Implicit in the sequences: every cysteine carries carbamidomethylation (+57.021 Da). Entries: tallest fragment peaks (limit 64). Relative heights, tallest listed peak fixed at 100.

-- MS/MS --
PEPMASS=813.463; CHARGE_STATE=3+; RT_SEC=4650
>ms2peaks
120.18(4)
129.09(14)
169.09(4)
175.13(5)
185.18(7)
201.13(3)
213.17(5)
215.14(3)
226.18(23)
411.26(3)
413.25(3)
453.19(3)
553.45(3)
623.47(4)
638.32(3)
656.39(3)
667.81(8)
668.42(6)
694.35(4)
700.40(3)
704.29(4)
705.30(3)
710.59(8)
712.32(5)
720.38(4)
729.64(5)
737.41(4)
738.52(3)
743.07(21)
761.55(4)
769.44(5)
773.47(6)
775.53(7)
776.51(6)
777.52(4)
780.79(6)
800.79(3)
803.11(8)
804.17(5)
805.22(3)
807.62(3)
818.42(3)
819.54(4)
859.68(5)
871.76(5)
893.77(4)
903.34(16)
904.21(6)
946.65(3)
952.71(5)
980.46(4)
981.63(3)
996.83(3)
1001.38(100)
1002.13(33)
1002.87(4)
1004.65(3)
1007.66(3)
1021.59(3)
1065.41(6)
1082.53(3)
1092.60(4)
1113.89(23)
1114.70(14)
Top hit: VLPKPVSIFAYAMQRPAPTPVR
How sure: very high
Chemical formula: C114H184N30O27S; Share of listed intensity explained: 44%; Bonds covered: 10 of 21; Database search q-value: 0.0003; From protein: Apicomplexan specific, related protein (TGME49_223790, S8G5H2); Residues: 846-867; Precursor neutral mass: 2437.367 Da; Residues the ladder does not order: V1-L2, P3-K4, F9-M13, P16-V21
Peak assignments:
- imm(F), 120.18
- y1+, 175.13
- a2+, 185.18
- b2+, 213.17
- y7+, 737.41
- y20+++, 743.07
- b14++, 773.47
- y14++, 803.11
- y15++, 859.68
- y16++, 903.34
- y17++, 952.71
- y18++, 1001.38
- y9+, 1021.59
- y20++, 1113.89

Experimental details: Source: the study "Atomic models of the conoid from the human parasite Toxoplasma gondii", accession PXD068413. The sample derives from Toxoplasma gondii. The peptides result from digestion with trypsin. Mass spectrometer used: Orbitrap Eclipse. MS2 resolution: low (0.5 m/z tolerance).